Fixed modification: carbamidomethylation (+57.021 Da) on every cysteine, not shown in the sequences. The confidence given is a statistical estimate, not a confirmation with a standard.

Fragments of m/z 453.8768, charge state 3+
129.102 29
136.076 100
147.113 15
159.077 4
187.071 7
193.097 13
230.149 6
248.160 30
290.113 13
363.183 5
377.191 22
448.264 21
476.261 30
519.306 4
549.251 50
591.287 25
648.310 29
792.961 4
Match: RYGVDGYGEDTK
Match probability: 99%
Calculated mass: 1358.6103 Da | Error: -1.2 ppm | Bond coverage: 8 of 11 | Measured neutral mass: 1358.609 Da
What each peak is: 129.102 -> y1-H2O+, 136.076 -> Imm-Y, 147.113 -> y1+, 159.077 -> internal-GE-CO, 187.071 -> internal-GE, 230.149 -> y2-H2O+, 248.160 -> y2+, 363.183 -> y3+, 377.191 -> b3+, 448.264 -> a4+, 476.261 -> b4+, 549.251 -> y5+, 591.287 -> b5+, 648.310 -> b6+

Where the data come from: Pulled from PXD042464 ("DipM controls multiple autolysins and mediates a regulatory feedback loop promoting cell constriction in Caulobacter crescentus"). Organism of origin: Caulobacter vibrioides. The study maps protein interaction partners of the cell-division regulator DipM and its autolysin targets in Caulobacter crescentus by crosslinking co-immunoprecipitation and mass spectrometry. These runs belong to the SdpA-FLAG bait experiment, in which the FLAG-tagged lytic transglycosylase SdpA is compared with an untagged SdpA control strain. enzyme=trypsin. The instrument was Q Exactive Plus, and the fragmentation method was HCD.